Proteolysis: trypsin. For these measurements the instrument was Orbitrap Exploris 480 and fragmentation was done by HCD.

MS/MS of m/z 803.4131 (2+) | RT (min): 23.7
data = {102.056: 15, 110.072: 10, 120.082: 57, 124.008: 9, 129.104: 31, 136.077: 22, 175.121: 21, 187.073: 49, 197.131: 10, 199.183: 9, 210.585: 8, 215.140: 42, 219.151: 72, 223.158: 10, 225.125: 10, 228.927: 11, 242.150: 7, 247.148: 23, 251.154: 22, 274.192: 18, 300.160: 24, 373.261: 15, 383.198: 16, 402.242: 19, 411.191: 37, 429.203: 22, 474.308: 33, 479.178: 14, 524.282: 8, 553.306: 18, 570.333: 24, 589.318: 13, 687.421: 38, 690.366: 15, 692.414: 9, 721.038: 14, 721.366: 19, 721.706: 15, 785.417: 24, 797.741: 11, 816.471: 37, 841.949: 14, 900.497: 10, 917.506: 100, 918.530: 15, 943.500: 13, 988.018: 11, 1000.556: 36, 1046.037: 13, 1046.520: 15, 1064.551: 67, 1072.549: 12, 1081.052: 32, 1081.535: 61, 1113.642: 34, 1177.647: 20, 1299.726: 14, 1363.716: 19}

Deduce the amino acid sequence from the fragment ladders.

The precursor is at m/z 803.4131, its charge is 2+, and its neutral mass is 1604.812 Da.

y ladder, starting at 19.018 for water plus a proton, read from the C-terminus:
y1 175.121: +156.103 = R
y2 274.192: +99.071 = V
y3 373.261: +99.069 = V
y4 474.308: +101.047 = T
y6 687.421: +213.113 = a gap, perhaps G + R, or N + V
y7 816.471: +129.050 = E
y8 917.506: +101.035 = T
y9 1064.551: +147.045 = M(+15.99)
y10 1177.647: +113.096 = L/I
y ion 1363.716: +186.069 = a gap, perhaps W, or A + D, or E + G
The whole peptide (MH+) lies 242.10 above the last y ion, matching a gap, perhaps N + Q

b series (read from the N-terminus; start 1.007, a proton):
b ion 300.160: +299.153 = a gap, perhaps L/I + W
b ion 429.203: +129.043 = E

b 300.160 plus y 1363.716 differs from the neutral mass plus two protons by 57.05 = G

What the steps support is [242.10]GELM[Oxidation]TE[213.113]TVVR; they leave the rest open. L stands for leucine or isoleucine, which have the same mass.

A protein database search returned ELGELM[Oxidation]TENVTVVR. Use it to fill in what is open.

- EL: calculated 242.127, observed 242.10
- NV: calculated 213.111, observed 213.113
The whole peptide comes to 1604.808 Da, against 1604.812 measured.

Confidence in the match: confident
Ions assigned:
102.056: a1
175.121: y1
215.140: a2
225.125: b2-H2O
274.192: y2
300.160: b3
373.261: y3
411.191: b4-H2O
429.203: b4
474.308: y4
524.282: b5-H2O
589.318: y10++
687.421: y6
816.471: y7
900.497: y8-NH3
917.506: y8
1000.556: y9-CH4SO
1064.551: y9
1113.642: y10-CH4SO
1177.647: y10
1363.716: y12